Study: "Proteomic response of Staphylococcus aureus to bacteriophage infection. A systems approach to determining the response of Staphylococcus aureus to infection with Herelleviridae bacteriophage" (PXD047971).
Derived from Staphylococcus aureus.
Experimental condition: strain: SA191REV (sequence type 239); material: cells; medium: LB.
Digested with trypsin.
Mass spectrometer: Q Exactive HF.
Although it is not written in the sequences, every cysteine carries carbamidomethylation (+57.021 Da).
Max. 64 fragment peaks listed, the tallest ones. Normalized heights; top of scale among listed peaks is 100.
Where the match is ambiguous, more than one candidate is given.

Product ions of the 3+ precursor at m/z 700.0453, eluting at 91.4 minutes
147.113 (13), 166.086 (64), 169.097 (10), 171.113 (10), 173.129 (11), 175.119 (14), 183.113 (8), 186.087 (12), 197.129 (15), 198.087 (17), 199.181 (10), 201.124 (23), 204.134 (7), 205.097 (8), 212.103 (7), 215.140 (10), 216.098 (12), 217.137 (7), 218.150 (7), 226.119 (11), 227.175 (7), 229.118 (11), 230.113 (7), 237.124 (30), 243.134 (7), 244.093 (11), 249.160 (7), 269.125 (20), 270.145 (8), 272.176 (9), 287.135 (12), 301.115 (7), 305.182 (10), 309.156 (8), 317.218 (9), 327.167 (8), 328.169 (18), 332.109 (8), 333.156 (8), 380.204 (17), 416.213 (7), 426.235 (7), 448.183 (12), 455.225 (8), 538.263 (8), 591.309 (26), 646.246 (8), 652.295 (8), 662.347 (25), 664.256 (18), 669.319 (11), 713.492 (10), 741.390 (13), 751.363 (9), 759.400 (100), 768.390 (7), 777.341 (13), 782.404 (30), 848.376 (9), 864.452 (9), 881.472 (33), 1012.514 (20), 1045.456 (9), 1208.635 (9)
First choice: IPTLNNEVMLTIPAGTQTGK
ID confidence: good
Modified residues: none
Elemental formula: C91H156N24O30S
Calculated monoisotopic mass: 2097.1140 Da
Intensity explained: 45%
Bond coverage: 9 of 19
From protein: Chaperone protein DnaJ (dnaJ, P45555)
Position in protein: 291-310
Measured neutral mass: 2097.114 Da
Order not shown by the fragments: I1-E7, L10-I12, G15-Q17
Peaks accounted for: 147.113 -> y1+, 204.134 -> y2+, 305.182 -> y3+, 591.309 -> y6+, 662.347 -> y7+, 759.400 -> y8+, 380.204 -> y8++, 782.404 -> b7+, 881.472 -> b8+, 1012.514 -> b9+, 416.213 -> y4-NH3+, 741.390 -> y8-H2O+, 864.452 -> b8-NH3+, 1208.635 -> b11-H2O+, 212.103 -> int(AGT-H2O), 226.119 -> int(PAG), 230.113 -> int(AGT), 269.125 -> int(GTQ-H2O), 287.135 -> int(GTQ), 327.167 -> int(PAGT), 426.235 -> int(PTLN), 455.225 -> int(PAGTQ), 669.319 -> int(PTLNNE)